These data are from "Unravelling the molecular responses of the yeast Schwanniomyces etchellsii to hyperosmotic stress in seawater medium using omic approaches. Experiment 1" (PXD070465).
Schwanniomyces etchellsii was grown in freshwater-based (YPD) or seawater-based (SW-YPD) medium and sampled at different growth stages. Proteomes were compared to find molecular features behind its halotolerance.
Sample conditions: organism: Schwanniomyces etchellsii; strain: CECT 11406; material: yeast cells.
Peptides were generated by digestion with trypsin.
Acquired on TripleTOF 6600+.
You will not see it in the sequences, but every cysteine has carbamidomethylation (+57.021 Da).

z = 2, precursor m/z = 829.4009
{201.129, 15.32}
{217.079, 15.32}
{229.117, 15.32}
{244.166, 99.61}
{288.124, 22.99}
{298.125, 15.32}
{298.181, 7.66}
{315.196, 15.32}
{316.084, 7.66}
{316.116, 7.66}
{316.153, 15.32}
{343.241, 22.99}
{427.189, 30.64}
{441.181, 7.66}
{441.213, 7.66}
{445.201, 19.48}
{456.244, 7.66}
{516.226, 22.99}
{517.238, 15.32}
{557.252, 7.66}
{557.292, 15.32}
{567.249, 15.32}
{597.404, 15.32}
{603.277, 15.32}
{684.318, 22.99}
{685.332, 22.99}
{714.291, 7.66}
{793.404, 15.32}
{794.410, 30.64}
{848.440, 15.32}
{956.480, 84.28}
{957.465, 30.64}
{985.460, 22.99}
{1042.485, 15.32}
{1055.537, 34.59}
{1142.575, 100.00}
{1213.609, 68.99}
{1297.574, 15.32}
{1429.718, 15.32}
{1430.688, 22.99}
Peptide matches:
#1 DLSEASVYSEYAVPK - confident
Chemical formula: C74H112N16O27; Share of listed intensity explained: 56%; Backbone bonds with an ion: 8 of 14; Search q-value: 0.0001
Peak labels:
{201.129, 15.32} = ?
{217.079, 15.32} = ?
{229.117, 15.32} = b2
{244.166, 99.61} = y2
{288.124, 22.99} = ?
{298.125, 15.32} = ?
{298.181, 7.66} = ?
{315.196, 15.32} = ?
{316.084, 7.66} = ?
{316.116, 7.66} = ?
{316.153, 15.32} = b3
{343.241, 22.99} = ?
{427.189, 30.64} = b4-H2O
{441.181, 7.66} = ?
{441.213, 7.66} = ?
{445.201, 19.48} = b4
{456.244, 7.66} = ?
{516.226, 22.99} = b5
{517.238, 15.32} = ?
{557.252, 7.66} = ?
{557.292, 15.32} = ?
{567.249, 15.32} = ?
{597.404, 15.32} = ?
{603.277, 15.32} = ?
{684.318, 22.99} = b7-H2O
{685.332, 22.99} = ?
{714.291, 7.66} = ?
{793.404, 15.32} = y7
{794.410, 30.64} = ?
{848.440, 15.32} = ?
{956.480, 84.28} = y8
{957.465, 30.64} = ?
{985.460, 22.99} = ?
{1042.485, 15.32} = ?
{1055.537, 34.59} = y9
{1142.575, 100.00} = y10
{1213.609, 68.99} = y11
{1297.574, 15.32} = b12-H2O
{1429.718, 15.32} = ?
{1430.688, 22.99} = ?